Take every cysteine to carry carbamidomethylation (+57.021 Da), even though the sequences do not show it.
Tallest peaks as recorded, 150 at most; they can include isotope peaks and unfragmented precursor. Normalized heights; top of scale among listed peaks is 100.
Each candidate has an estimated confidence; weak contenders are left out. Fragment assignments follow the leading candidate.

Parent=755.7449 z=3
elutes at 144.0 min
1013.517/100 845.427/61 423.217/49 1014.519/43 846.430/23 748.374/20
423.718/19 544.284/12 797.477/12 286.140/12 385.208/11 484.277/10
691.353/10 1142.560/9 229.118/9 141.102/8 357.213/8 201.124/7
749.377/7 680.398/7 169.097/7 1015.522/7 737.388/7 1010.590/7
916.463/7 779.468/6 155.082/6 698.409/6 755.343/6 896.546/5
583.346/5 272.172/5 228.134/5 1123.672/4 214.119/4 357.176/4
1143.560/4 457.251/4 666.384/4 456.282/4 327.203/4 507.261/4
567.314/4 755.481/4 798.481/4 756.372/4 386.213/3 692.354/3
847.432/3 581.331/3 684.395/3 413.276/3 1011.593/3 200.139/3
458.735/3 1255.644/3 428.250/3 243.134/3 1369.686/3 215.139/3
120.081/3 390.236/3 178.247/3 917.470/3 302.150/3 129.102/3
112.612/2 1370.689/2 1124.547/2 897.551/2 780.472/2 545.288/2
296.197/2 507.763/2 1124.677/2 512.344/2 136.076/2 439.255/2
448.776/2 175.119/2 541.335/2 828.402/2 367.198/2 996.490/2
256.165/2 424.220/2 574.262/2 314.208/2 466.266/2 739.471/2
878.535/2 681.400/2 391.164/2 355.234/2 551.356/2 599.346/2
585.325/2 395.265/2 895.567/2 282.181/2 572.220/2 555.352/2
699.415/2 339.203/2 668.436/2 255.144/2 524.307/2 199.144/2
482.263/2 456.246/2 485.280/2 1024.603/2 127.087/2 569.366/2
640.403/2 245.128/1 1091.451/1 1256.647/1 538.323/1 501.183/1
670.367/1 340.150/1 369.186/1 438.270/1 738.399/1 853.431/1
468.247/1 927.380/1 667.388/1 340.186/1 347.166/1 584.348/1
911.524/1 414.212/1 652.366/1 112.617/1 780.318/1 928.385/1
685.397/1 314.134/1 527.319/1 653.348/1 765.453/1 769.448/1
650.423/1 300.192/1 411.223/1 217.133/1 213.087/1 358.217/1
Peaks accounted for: 120.081 -> immonium F, 127.087 -> internal PG-CO, 141.102 -> internal PA-CO, 155.082 -> internal PG, 169.097 -> internal PA, 175.119 -> y_1, 199.144 -> internal VV, 200.139 -> internal NL-CO, 201.124 -> a_2, 214.119 -> internal VN, 215.139 -> internal TL, 228.134 -> internal NL, 229.118 -> b_2, 243.134 -> internal LE, 255.144 -> y_2-NH3, 256.165 -> internal GVV, 272.172 -> y_2, 282.181 -> internal VVT-H2O, 286.140 -> b_3, 296.197 -> internal VTL-H2O, 300.192 -> internal VVT, 302.150 -> internal PGF, 314.208 -> internal VTL, 327.203 -> internal LVN, 340.186 -> internal LEP, 355.234 -> internal GVVV, 357.176 -> internal NLE, 357.213 -> a_4, 358.217 -> a_4 isotope, 367.198 -> b_4-H2O, 369.186 -> y_3-NH3, 385.208 -> b_4, 386.213 -> b_4 isotope, 411.223 -> internal LEPA, 413.276 -> internal VVTL, 414.212 -> y_8-H2O 2+, 423.217 -> y_8 2+, 423.718 -> y_8 2+ isotope, 424.220 -> y_8 2+ 2nd isotope, 428.250 -> internal TLVN, 456.246 -> internal VNLE, 456.282 -> a_5, 457.251 -> y_4, 458.735 -> y_9 2+, 466.266 -> b_5-H2O, 484.277 -> b_5, 485.280 -> b_5 isotope, 507.261 -> y_10 2+, 507.763 -> y_10 2+ isotope, 544.284 -> y_5, 545.288 -> y_5 isotope, 555.352 -> a_6, 574.262 -> internal PGFSAN, 583.346 -> b_6, 584.348 -> b_6 isotope, 666.384 -> b_7-H2O, 667.388 -> b_7-H2O isotope, 684.395 -> b_7, 685.397 -> b_7 isotope, 691.353 -> y_6, 692.354 -> y_6 isotope, 748.374 -> y_7, 749.377 -> y_7 isotope, 779.468 -> b_8-H2O, 780.472 -> b_8-H2O isotope, 797.477 -> b_8, 798.481 -> b_8 isotope, 828.402 -> y_8-NH3, 845.427 -> y_8, 846.430 -> y_8 isotope, 847.432 -> y_8 2nd isotope, 878.535 -> b_9-H2O, 896.546 -> b_9, 897.551 -> b_9 isotope, 916.463 -> y_9, 917.470 -> y_9 isotope, 996.490 -> y_10-NH3, 1010.590 -> b_10, 1011.593 -> b_10 isotope, 1013.517 -> y_10, 1014.519 -> y_10 isotope, 1015.522 -> y_10 2nd isotope, 1123.672 -> b_11, 1124.547 -> y_11-H2O, 1124.677 -> b_11 isotope, 1142.560 -> y_11, 1143.560 -> y_11 isotope, 1255.644 -> y_12, 1256.647 -> y_12 isotope, 1369.686 -> y_13, 1370.689 -> y_13 isotope
Proposed sequence: VEGVVVTLVNLEPAPGFSANPR
Probability: 99%
Not ruled out: -
Modifications: none; Formula: C102H165N27O31; Precursor mass error: -1.6 ppm; Cleavages seen: 19 of 21; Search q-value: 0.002; Protein: Cartilage intermediate layer protein 2 (CILP2, Q8IUL8); Location: 755-776; Organism: Homo sapiens; Specificity: one end was not made by the enzyme; Stretches of unproven order: V1-E2, A19-N20

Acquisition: Species sampled: Homo sapiens. Protein cleavage by trypsin. Note that the data were acquired on Orbitrap Fusion Lumos with HCD fragmentation.